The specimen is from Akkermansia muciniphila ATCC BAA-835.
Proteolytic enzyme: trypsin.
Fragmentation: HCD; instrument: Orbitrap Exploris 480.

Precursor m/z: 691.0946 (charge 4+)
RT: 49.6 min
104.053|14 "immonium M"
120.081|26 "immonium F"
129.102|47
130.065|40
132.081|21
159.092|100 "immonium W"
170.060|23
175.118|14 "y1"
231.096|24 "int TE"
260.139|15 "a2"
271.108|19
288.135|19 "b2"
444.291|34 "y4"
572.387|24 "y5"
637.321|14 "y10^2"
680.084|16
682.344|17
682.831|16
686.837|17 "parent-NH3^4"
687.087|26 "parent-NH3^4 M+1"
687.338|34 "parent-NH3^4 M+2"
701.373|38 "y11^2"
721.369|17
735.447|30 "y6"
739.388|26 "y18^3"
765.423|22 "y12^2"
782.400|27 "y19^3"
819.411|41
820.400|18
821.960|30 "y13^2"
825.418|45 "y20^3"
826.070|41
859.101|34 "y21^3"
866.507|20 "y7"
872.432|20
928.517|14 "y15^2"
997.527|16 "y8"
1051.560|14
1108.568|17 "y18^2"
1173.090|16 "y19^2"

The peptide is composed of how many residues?
It has 22 residues.

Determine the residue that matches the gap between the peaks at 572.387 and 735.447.
The gap is 163.060, which matches tyrosine (Y), residue mass 163.063.

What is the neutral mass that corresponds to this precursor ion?
By the relation M = (m/z − 1.00728) × 4, M is 2760.349 Da.

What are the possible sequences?
WTEEDMNNVIKKFEMMYKLGVR [almost certain, 99%]

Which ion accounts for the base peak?
It is immonium W at m/z 159.092: the immonium ion of tryptophan.

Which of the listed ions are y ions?
y1, y4, y5, y6, y7, y8, y10, y11, y12, y13, y15, y18, y19, y20 and y21.